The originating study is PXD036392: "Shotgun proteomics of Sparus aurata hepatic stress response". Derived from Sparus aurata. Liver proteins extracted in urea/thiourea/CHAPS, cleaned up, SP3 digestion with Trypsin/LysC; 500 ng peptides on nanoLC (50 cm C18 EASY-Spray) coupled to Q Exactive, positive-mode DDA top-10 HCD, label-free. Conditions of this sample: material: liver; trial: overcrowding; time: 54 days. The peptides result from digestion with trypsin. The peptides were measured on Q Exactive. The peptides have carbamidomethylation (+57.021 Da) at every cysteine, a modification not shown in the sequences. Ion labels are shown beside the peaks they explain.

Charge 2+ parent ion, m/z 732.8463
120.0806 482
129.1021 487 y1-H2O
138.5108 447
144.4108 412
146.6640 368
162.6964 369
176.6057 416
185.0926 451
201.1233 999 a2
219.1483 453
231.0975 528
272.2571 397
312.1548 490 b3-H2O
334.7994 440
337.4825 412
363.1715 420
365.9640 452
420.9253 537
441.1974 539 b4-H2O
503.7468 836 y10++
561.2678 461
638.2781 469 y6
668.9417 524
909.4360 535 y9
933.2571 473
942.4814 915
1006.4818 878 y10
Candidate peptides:
* DITEPASLSEAGM(ox)K (prob. 60%)
* none of these (prob. 40%)
Observed mass: 1463.678 Da